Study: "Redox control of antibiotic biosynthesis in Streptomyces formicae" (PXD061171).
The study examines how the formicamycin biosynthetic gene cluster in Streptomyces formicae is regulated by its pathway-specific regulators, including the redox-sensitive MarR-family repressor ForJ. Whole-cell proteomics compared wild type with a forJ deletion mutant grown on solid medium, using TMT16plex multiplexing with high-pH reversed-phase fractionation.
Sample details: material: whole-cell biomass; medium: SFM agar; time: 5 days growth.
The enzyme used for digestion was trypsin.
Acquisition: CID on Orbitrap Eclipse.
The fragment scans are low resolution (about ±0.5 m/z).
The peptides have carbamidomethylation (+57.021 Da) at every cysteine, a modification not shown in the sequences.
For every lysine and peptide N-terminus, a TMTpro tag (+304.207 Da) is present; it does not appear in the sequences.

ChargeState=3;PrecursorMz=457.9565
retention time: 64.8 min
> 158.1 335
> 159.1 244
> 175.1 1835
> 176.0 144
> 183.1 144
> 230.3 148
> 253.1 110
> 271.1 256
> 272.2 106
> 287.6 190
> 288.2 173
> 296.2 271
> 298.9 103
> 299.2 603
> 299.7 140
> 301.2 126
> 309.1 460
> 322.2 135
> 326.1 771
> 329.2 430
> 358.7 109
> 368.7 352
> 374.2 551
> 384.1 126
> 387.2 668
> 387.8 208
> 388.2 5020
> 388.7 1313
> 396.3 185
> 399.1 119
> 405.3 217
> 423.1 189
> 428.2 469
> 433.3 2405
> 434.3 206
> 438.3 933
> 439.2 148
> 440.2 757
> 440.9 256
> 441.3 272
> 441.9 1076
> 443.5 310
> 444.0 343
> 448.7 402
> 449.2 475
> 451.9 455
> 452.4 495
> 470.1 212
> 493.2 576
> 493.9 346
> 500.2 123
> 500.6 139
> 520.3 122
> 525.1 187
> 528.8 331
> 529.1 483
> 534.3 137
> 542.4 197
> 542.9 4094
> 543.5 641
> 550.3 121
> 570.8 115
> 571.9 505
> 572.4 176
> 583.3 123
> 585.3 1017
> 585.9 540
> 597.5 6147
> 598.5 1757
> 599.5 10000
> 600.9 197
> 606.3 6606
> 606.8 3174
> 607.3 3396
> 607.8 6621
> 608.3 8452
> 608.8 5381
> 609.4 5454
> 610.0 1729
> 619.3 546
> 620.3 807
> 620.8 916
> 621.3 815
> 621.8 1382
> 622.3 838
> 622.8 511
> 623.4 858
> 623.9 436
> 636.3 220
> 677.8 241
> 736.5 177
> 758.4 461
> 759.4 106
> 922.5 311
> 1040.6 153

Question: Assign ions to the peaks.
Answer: 158.1 (y1-NH3), 175.1 (y1), 299.2 (y5(2+)), 387.2 (y3), 388.2 (b3(2+)), 405.3 (a1), 433.3 (b1), 434.3 (b1+i), 542.9 (b6(2+)), 597.5 (y5), 598.5 (y5+i), 599.5 (b7(2+)), 619.3 (b2)

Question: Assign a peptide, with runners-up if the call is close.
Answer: QWRPIVLR 99%

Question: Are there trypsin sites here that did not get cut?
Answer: No missed cleavages.

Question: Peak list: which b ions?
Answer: b1, b2, b3, b6 and b7.

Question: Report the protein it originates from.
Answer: Cysteine--tRNA ligase (cysS, A0A291QB06), residues 288 to 295.